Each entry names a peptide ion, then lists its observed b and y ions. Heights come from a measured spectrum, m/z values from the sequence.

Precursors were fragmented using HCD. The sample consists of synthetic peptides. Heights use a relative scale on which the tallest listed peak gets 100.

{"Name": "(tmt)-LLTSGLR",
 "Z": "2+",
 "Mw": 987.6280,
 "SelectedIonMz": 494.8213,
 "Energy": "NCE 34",
 "productMz": [175.119, 288.203, 343.254, 345.224, 432.257, 456.338, 533.304, 557.386, 644.418, 646.388, 701.440, 814.524],
 "int": [100, 2, 41, 4, 8, 26, 21, 19, 15, 43, 84, 33],
 "ann": ["y1", "y2", "b1", "y3", "y4", "b2", "y5", "b3", "b4", "y6", "b5", "b6"]}

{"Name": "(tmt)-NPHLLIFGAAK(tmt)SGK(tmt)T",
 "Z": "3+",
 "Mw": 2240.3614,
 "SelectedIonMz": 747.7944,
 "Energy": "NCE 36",
 "productMz": [120.066, 289.666, 344.213, 346.208, 402.750, 441.266, 459.292, 477.323, 489.821, 525.340, 534.345, 560.858, 561.337, 578.325, 589.369, 596.856, 621.377, 662.903, 691.409, 719.445, 775.987, 804.493, 811.003, 832.529, 901.059, 917.577, 949.585, 978.635, 1049.672, 1064.645, 1120.709, 1177.730, 1324.799, 1437.883, 1550.967],
 "int": [3, 16, 100, 22, 20, 6, 7, 6, 5, 7, 11, 8, 3, 27, 17, 3, 20, 32, 31, 27, 34, 24, 12, 30, 12, 14, 43, 7, 9, 5, 4, 16, 18, 7, 5],
 "ann": ["y1", "b3^2", "b1", "b4^2", "b5^2", "b2", "b6^2", "y2", "y5^2", "y6^2", "y3", "y7^2", "b8^2", "b3", "y8^2", "b9^2", "y4", "y9^2", "b4", "y10^2", "y11^2", "b5", "b11^2", "y12^2", "y13^2", "b6", "y14^2", "y5", "y6", "b7", "y7", "y8", "y9", "y10", "y11"]}

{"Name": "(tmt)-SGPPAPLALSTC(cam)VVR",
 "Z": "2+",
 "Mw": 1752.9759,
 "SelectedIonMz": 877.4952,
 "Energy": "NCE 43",
 "productMz": [175.119, 274.187, 317.202, 373.256, 374.224, 471.276, 533.286, 558.316, 568.329, 634.334, 639.366, 690.887, 721.366, 736.419, 834.450, 849.503, 905.487, 920.540, 1018.571, 1033.624, 1115.624, 1120.656, 1186.661, 1283.714, 1380.767, 1437.788],
 "int": [69, 10, 82, 9, 97, 41, 14, 3, 4, 11, 100, 4, 15, 3, 15, 19, 20, 23, 8, 6, 48, 2, 13, 30, 18, 16],
 "ann": ["y1", "y2", "b1", "y3", "b2", "b3", "y4", "y10^2", "b4", "y5", "b5", "y13^2", "y6", "b6", "y7", "b7", "y8", "b8", "y9", "b9", "y10", "b10", "y11", "y12", "y13", "y14"]}

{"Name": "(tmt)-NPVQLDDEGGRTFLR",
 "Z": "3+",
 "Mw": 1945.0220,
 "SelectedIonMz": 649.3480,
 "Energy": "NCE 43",
 "productMz": [175.119, 288.203, 344.213, 375.224, 403.735, 435.271, 441.266, 468.257, 525.770, 536.319, 540.334, 583.283, 639.826, 668.393, 703.855, 705.862, 753.389, 781.477, 801.915, 806.463, 896.504, 935.506, 1011.531, 1050.533],
 "int": [53, 6, 100, 1, 19, 8, 15, 35, 16, 12, 26, 1, 1, 12, 2, 1, 1, 1, 7, 1, 4, 2, 3, 1],
 "ann": ["y1", "y2", "b1", "y6^2", "y7^2", "y3", "b2", "y8^2", "y9^2", "y4", "b3", "y10^2", "y11^2", "b4", "y12^2", "b11^2", "y13^2", "b5", "y14^2", "y7", "b6", "y8", "b7", "y9"]}

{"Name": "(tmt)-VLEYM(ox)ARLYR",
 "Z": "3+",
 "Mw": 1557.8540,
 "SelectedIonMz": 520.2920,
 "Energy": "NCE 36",
 "productMz": [175.119, 304.187, 329.239, 338.182, 339.706, 442.323, 451.266, 494.755, 554.805, 571.365, 611.347, 615.819, 678.405, 734.429, 881.464],
 "int": [47, 2, 27, 9, 12, 36, 19, 8, 5, 100, 2, 3, 2, 30, 2],
 "ann": ["y1", "y4^2", "b1", "y2", "y5^2", "b2", "y3", "y7^2", "b7^2", "b3", "b8^2", "y9^2", "y5", "b4", "b5"]}

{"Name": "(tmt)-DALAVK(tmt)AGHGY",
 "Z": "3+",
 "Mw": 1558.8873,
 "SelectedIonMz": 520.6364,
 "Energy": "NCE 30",
 "productMz": [182.081, 239.103, 345.197, 376.162, 416.234, 431.243, 433.183, 480.777, 504.220, 516.295, 528.845, 564.363, 592.874, 600.355, 608.356, 661.403, 699.424, 861.478],
 "int": [2, 7, 2, 11, 2, 3, 4, 1, 7, 2, 35, 23, 100, 9, 2, 11, 4, 2],
 "ann": ["y1", "y2", "b1", "y3", "b2", "y6^2", "y4", "y7^2", "y5", "y8^2", "b6^2", "b7^2", "b8^2", "b4", "y10^2", "b9^2", "b5", "y6"]}

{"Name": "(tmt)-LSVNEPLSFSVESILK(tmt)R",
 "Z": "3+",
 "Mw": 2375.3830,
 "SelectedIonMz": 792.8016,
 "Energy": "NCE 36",
 "productMz": [175.119, 343.254, 423.292, 430.286, 487.813, 529.355, 532.377, 580.864, 643.398, 654.398, 697.914, 772.440, 802.982, 845.577, 867.504, 869.493, 924.525, 974.059, 974.620, 982.577, 1017.575, 1069.609, 1101.643, 1160.720, 1303.710, 1307.788, 1394.820, 1604.957],
 "int": [44, 49, 24, 24, 4, 19, 4, 10, 26, 16, 14, 100, 76, 13, 10, 9, 27, 11, 23, 24, 53, 16, 37, 31, 6, 19, 21, 16],
 "ann": ["y1", "b1", "y5^2", "b2", "y6^2", "b3", "y2", "y8^2", "b4", "y9^2", "y10^2", "b5", "y12^2", "y5", "y13^2", "b6", "y14^2", "y15^2", "y6", "b7", "y16^2", "b8", "b16^2", "y8", "b10", "y9", "y10", "y12"]}

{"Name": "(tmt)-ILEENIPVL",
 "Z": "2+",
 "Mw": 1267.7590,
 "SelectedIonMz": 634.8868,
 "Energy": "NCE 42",
 "productMz": [132.102, 231.170, 328.223, 343.254, 456.338, 585.381, 714.424, 828.466, 941.551],
 "int": [3, 15, 21, 36, 30, 40, 64, 100, 9],
 "ann": ["y1", "y2", "y3", "b1", "b2", "b3", "b4", "b5", "b6"]}

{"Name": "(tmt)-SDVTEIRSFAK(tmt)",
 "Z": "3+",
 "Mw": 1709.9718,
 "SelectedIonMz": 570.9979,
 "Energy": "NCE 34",
 "productMz": [317.202, 376.276, 419.261, 432.229, 447.313, 475.803, 515.790, 531.298, 559.306, 590.848, 594.381, 632.345, 640.382, 668.359, 681.413, 697.896, 761.388, 874.472],
 "int": [2, 7, 2, 13, 10, 100, 9, 4, 2, 2, 5, 5, 14, 1, 10, 2, 20, 1],
 "ann": ["b1", "y1", "y5^2", "b2", "y2", "y6^2", "b7^2", "b3", "b8^2", "y8^2", "y3", "b4", "y9^2", "b10^2", "y4", "y10^2", "b5", "b6"]}

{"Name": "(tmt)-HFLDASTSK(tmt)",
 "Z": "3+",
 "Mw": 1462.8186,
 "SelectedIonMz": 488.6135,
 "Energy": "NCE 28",
 "productMz": [232.158, 257.652, 282.681, 314.194, 367.229, 371.708, 376.276, 407.226, 450.742, 463.308, 501.266, 514.298, 564.355, 627.382, 651.387, 722.425, 742.409, 813.446, 837.452, 900.478],
 "int": [2, 9, 5, 6, 19, 100, 22, 37, 7, 57, 1, 21, 32, 10, 23, 5, 21, 12, 9, 5],
 "ann": ["y2^2", "b2^2", "y3^2", "b3^2", "b1", "b4^2", "y1", "b5^2", "b6^2", "y2", "b7^2", "b2", "y3", "b3", "y4", "y5", "b4", "b5", "y6", "b6"]}